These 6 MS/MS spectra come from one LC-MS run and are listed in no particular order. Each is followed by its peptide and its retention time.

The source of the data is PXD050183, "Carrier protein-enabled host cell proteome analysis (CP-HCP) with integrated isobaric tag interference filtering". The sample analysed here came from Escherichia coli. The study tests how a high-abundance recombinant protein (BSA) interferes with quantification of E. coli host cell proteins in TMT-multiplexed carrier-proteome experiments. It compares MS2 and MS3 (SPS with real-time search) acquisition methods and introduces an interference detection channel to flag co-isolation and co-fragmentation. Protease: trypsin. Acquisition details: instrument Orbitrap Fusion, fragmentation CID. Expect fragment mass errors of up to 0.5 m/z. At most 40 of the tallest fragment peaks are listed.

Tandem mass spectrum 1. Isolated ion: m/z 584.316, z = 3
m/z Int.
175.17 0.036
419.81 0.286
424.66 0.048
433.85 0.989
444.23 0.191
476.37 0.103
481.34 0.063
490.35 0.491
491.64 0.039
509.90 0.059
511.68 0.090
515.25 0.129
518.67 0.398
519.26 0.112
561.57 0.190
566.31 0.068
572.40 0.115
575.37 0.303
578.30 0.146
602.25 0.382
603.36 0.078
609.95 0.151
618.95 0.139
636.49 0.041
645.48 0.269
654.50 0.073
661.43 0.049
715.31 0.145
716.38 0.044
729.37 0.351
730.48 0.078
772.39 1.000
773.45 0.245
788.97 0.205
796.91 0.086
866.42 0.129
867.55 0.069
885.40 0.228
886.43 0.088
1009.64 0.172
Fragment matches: y1 at 175.17, y4 at 444.23, y5 at 515.25, y6 at 602.25, y7 at 715.31, y8 at 772.39, y9 at 885.40, y10^2 at 511.68, y13^2 at 661.43, b5 at 729.37, b6 at 866.42, b6^2 at 433.85, b7^2 at 490.35, b8^2 at 518.67, b9^2 at 575.37, b10^2 at 618.95, b11^2 at 654.50, b14^2 at 788.97, b7-H2O^2 at 481.34, b8-H2O^2 at 509.90, b9-H2O^2 at 566.31, b10-H2O^2 at 609.95, b11-H2O^2 at 645.48, precursor-H2O^3 at 578.30, y6 M+1 at 603.36, y7 M+1 at 716.38, b5 M+1 at 730.48, y8 M+1 at 773.45, b6 M+1 at 867.55, y9 M+1 at 886.43
Best hit: (tmt)-AEIADHLGLSAPGDR
P(correct): 99%
Other contenders: none
Retention time: 21.1 min

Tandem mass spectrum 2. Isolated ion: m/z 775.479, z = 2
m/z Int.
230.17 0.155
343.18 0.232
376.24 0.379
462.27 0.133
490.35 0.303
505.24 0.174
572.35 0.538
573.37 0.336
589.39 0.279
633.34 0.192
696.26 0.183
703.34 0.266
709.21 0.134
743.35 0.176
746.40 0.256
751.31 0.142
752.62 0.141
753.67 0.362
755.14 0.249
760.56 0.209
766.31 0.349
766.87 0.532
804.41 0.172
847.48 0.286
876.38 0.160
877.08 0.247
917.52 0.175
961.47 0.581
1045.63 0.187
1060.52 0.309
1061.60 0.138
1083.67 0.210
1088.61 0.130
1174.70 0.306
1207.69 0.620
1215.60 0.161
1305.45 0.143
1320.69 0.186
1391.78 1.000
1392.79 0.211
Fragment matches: y1 at 376.24, y2 at 505.24, y3 at 633.34, y4 at 746.40, y5 at 847.48, y6 at 961.47, y7 at 1060.52, y8 at 1207.69, b1 at 343.18, b2 at 490.35, b3 at 589.39, b4 at 703.34, b5 at 804.41, b6 at 917.52, b7 at 1045.63, b8 at 1174.70, a2 at 462.27, precursor-H2O^2 at 766.87, y7 M+1 at 1061.60
Best hit: (tmt)-LFVNTLQEK(tmt)
P(correct): 99%
Other contenders: none
Retention time: 51.5 min

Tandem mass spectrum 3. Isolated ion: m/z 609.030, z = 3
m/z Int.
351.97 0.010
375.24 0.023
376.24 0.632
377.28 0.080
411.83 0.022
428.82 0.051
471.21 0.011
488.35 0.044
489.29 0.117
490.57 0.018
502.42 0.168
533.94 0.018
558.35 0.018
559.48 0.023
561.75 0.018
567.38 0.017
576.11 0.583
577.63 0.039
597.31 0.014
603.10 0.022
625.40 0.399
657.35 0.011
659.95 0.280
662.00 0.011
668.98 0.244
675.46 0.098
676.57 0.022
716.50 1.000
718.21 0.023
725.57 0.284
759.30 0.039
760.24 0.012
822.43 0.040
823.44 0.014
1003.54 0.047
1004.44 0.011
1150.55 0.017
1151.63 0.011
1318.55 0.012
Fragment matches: y1 at 376.24, y2 at 489.29, y4 at 675.46, y5 at 822.43, y5^2 at 411.83, b5 at 759.30, b6^2 at 428.82, b7 at 1003.54, b7^2 at 502.42, b8 at 1150.55, b9^2 at 625.40, b10^2 at 668.98, b11^2 at 725.57, y3-NH3 at 559.48, b10-H2O^2 at 659.95, b11-H2O^2 at 716.50, b8^2 or y3 at 576.11, precursor-H2O^3 at 603.10, y1 M+1 at 377.28, y4 M+1 at 676.57, b5 M+1 at 760.24, y5 M+1 at 823.44, b7 M+1 at 1004.44, b8 M+1 at 1151.63
Best hit: (tmt)-STLNNPFFVSLK(tmt)
P(correct): 99%
Other contenders: none
Retention time: 86.7 min

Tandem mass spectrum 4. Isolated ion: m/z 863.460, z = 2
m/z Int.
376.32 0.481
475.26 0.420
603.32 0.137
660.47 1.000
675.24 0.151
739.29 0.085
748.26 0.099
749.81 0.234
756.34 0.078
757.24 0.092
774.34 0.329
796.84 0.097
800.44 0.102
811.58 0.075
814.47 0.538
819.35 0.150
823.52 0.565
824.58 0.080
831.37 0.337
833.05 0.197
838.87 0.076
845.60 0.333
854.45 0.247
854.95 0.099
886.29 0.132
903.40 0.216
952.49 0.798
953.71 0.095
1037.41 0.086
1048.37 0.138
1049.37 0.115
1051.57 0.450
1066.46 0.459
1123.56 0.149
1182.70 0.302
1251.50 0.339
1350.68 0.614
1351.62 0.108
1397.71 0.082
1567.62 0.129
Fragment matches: y1 at 376.32, y2 at 475.26, y3 at 603.32, y4 at 660.47, y5 at 823.52, y6 at 952.49, y7 at 1051.57, y8 at 1182.70, y10 at 1397.71, y11^2 at 749.81, b6 at 675.24, b7 at 774.34, b8 at 903.40, b9 at 1066.46, b10 at 1123.56, b11 at 1251.50, b12 at 1350.68, b7-H2O at 756.34, b7-NH3 at 757.24, b8-NH3 at 886.29, b9-H2O at 1048.37, precursor-H2O^2 at 854.45, y5 M+1 at 824.58, b9-H2O M+1 at 1049.37, b12 M+1 at 1351.62
Best hit: NLTSQMVEYGQVK(tmt)
P(correct): 99%
Other contenders: none
Retention time: 20.3 min

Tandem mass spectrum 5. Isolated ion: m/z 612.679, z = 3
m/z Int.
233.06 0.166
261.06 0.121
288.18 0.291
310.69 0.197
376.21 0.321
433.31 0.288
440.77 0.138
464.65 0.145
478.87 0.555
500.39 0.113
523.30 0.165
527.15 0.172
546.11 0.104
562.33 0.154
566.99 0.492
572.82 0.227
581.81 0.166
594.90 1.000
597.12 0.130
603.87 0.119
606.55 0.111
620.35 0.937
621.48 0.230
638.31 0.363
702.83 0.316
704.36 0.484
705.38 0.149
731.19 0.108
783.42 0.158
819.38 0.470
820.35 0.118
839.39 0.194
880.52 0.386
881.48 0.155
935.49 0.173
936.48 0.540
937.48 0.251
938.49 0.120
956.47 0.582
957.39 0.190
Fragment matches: y1 at 376.21, y2 at 523.30, y3 at 620.35, y3^2 at 310.69, y4 at 783.42, y5 at 880.52, y5^2 at 440.77, y7^2 at 566.99, b4 at 704.36, b5 at 819.38, b6 at 956.47, b6^2 at 478.87, b7^2 at 527.15, b10^2 at 731.19, y3 M+1 at 621.48, b4 M+1 at 705.38, b5 M+1 at 820.35, y5 M+1 at 881.48, b6 M+1 at 957.39
Best hit: (tmt)-VFLDDHPYPFK(tmt)
P(correct): 99%
Other contenders: none
Retention time: 63.9 min

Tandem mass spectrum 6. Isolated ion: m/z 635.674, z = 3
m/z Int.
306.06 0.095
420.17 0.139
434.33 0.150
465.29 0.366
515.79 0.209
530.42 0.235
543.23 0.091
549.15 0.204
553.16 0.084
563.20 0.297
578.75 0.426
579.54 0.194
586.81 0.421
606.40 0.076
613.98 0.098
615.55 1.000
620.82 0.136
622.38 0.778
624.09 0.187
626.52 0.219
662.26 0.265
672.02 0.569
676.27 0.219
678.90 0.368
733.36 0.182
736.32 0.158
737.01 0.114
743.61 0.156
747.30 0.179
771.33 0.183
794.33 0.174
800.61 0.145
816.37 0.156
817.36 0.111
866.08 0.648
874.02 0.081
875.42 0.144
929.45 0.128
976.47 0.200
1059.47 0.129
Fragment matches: y2 at 306.06, y4 at 563.20, y5 at 676.27, y6 at 747.30, y7 at 875.42, y8 at 976.47, b7 at 816.37, b8 at 929.45, b8^2 at 465.29, b9^2 at 515.79, b11^2 at 615.55, b12^2 at 672.02, b13^2 at 736.32, b14^2 at 800.61, b15^2 at 866.08, b11-H2O^2 at 606.40
Best hit: (tmt)-AGATTANITQAIEQMR
P(correct): 99%
Other contenders: none
Retention time: 53.9 min